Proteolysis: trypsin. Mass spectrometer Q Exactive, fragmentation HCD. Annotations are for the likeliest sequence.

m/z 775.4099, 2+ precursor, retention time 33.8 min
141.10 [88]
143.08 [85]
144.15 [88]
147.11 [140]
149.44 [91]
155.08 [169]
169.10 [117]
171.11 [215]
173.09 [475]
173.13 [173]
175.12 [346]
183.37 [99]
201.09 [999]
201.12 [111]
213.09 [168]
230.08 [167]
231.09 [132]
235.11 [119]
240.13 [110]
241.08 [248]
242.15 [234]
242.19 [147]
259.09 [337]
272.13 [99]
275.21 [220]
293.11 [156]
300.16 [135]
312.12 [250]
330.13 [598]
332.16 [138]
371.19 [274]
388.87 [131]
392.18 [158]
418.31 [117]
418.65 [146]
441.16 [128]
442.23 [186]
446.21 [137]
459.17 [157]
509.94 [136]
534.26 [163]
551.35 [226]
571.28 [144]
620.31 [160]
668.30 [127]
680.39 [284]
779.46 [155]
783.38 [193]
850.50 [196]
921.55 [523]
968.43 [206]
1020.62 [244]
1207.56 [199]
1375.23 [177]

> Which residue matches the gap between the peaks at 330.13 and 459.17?
Taking the difference yields 129.04, in agreement with glutamate (E), residue mass 129.04.

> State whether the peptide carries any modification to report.
The answer is no.

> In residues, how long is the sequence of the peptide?
14 residues in total.

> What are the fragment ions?
143.08 AA internal, 147.11 y1, 171.11 AV internal, 173.09 a2, 201.09 b2, 241.08 EE-H2O internal, 242.15 AVA internal, 242.19 IK internal, 259.09 EE internal, 275.21 y2, 293.11 EY internal, 300.16 EAV internal, 312.12 b3-H2O, 330.13 b3, 371.19 EAVA internal, 392.18 VEY internal, 441.16 b4-H2O, 459.17 b4, 551.35 y4, 680.39 y5, 779.46 y6, 850.50 y7, 921.55 y8, 1020.62 y9

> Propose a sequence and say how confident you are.
  AEEEAVAAVEYIKK: 99%

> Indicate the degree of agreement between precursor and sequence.
Error +1.1 ppm vs. calculated m/z 775.4090.

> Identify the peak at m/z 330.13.
The signal at m/z 330.13 is annotated b3: the first 3 residues (AEE), charge 1+.

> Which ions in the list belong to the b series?
b2, b3 and b4.

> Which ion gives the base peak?
At m/z 201.09 the ion is b2, which denotes the first 2 residues (AE), charge 1+.